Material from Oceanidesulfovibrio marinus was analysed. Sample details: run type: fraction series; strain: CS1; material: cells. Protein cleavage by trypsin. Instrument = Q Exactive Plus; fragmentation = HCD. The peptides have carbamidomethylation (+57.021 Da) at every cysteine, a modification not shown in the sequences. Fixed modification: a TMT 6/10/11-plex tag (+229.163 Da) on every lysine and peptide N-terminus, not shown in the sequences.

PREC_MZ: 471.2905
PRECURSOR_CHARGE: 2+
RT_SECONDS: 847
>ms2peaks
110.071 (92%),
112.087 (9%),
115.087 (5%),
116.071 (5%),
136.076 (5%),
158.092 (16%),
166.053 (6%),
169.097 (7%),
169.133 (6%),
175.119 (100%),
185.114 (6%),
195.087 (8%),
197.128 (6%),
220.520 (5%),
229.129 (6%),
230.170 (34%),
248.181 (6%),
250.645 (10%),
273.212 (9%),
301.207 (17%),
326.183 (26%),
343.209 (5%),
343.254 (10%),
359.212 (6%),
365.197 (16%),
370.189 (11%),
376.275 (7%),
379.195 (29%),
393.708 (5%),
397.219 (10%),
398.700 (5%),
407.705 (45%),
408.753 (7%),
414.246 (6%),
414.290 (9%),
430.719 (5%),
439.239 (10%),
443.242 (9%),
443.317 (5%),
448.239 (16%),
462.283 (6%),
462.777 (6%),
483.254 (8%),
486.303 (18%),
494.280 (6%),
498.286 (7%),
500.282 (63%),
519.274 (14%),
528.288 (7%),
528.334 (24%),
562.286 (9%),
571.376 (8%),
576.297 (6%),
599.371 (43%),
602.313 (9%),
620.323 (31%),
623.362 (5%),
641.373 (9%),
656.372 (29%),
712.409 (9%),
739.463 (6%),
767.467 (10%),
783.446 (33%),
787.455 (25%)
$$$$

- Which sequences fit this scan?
  ALNAPAR
P(correct): 99%

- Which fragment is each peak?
  112.087 imm. R-NH3
158.092 y1-NH3
175.119 y1
229.129 y2-NH3
230.170 cleaved tag
273.212 a1
301.207 b1
326.183 y3-NH3
343.209 y3
397.219 y4-NH3
414.246 y4
414.290 b2
462.283 p-H2O(2+)
462.777 p-NH3(2+)
528.288 y5
528.334 b3
571.376 a4
599.371 b4
641.373 y6
739.463 a6
767.467 b6